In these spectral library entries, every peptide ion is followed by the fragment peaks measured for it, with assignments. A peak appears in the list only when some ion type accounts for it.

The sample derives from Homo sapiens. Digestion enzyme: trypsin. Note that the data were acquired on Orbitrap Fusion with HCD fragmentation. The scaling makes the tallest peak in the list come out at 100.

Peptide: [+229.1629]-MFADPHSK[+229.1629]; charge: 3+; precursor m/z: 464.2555
(120.0805,6) "F immonium";
(207.1232,19) "internal PH-CO";
(225.0978,8) "internal HS";
(230.1698,43) "intact tag";
(235.1181,59) "internal PH";
(291.6805,32) "y3-H2O++";
(300.6858,74) "y3++";
(333.2155,8) "a1";
(340.2054,9) "y4-H2O++";
(349.2117,11) "y4++";
(361.2126,22) "b1";
(376.2755,27) "y1";
(445.3034,8) "y2-H2O";
(480.2824,10) "a2";
(508.2752,22) "b2";
(579.3135,14) "b3";
(600.3677,15) "y3";
(694.3405,100) "b4";
(791.3903,4) "b5"
Assignment confidence: near certain, 99%